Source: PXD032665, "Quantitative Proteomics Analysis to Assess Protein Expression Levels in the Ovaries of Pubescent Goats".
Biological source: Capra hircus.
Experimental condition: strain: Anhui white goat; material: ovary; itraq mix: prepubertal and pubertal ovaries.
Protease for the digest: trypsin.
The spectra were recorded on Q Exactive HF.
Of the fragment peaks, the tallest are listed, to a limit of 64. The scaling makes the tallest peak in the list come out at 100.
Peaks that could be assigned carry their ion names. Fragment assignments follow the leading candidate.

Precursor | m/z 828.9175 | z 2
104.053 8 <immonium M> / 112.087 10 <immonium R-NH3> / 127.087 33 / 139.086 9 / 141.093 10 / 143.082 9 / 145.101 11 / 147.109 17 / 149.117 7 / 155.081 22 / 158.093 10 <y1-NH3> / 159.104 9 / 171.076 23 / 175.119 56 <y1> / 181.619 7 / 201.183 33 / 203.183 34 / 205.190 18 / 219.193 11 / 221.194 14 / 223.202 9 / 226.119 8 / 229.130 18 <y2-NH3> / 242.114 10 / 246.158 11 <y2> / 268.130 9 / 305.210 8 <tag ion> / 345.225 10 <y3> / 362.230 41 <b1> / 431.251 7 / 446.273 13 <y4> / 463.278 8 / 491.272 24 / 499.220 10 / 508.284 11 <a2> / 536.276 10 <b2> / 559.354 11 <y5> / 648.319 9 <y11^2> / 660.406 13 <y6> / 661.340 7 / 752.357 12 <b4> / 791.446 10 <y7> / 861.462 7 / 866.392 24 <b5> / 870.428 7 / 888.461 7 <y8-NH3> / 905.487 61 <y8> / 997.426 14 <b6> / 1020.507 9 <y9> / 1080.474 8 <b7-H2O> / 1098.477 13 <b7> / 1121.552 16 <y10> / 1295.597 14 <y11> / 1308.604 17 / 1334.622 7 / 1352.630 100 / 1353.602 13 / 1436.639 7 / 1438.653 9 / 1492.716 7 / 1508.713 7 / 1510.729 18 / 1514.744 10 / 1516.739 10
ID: [iTRAQ8plex]-GC[Propionamide]TDNMTLTVAR (very likely)
Precursor mass error: -4.4 ppm
Precursor neutral mass: 1655.820 Da